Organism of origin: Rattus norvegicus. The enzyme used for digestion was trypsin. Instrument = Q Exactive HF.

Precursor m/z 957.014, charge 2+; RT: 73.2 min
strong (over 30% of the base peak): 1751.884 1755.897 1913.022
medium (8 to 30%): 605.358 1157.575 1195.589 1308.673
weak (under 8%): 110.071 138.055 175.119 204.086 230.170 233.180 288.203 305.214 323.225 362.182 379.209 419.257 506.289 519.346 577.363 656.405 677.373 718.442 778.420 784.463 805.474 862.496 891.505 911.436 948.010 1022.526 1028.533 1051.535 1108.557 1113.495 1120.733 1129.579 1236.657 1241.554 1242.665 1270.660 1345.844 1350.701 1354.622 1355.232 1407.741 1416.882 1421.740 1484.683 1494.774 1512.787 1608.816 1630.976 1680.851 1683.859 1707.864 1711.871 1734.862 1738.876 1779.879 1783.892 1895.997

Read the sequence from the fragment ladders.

For precursor m/z 957.014 and charge 2+: neutral mass 1912.013 Da.

Beginning at water plus a proton (19.018), read the y ions from the C-terminus:
y1 175.119: +156.101 = R
y3 379.209: +204.090 = a gap (could be F + G, in either order)
y? 677.373: +298.164 = a stretch of undetermined residues
y? 778.420: +101.047 = T
y? 891.505: +113.085 = L/I
y? 1051.535: +160.030 = C(+57.02)
y? 1108.557: +57.022 = G
y? 1195.589: +87.032 = S
y? 1308.673: +113.084 = L/I
y? 1407.741: +99.068 = V
y? 1494.774: +87.033 = S
From the final y ion to the whole peptide (MH+): 418.25 = N with the terminal +304.21

b series (read from the N-terminus; start 1.007, a proton):
b1 419.257: +418.250 = N with the terminal +304.21
b2 506.289: +87.032 = S
b3 605.358: +99.069 = V
b4 718.442: +113.084 = L/I
b5 805.474: +87.032 = S
b6 862.496: +57.022 = G
b7 1022.526: +160.030 = C(+57.02)
b9 1236.657: +214.131 = a gap (could be L/I + T, in either order)
b? 1350.701: +114.044 = maybe N, or G + G
b? 1421.740: +71.039 = A

Given the precursor mass, the b ion at 1421.740 and the y ion at 379.209 break bonds that are 113.08 apart: L/I

Result: [+304.2071]-NSVLSGC[+57.0215]LT<114.044>AL<204.090>R, incomplete where a mass is shown. L is written for L/I.

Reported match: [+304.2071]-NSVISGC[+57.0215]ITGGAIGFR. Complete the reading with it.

GG accounts for the 114.044 gap (calc. 114.043).
GF accounts for the 204.090 gap (calc. 204.090).
The peptide's calculated mass is 1912.016 Da.

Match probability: 0.99
Fragment ions: y1 at 175.119; whole tag at 305.214; y3-NH3 at 362.182; y3 at 379.209; b1 at 419.257; b2 at 506.289; a3 at 577.363; b3 at 605.358; y7 at 677.373; b4 at 718.442; y8 at 778.420; b5 at 805.474; b6 at 862.496; y9 at 891.505; precursor-H2O++ at 948.010; b7 at 1022.526; y10 at 1051.535; y11 at 1108.557; y12 at 1195.589; b9 at 1236.657; y13 at 1308.673; b11 at 1350.701; y14 at 1407.741; b12 at 1421.740; y15 at 1494.774; precursor at 1913.022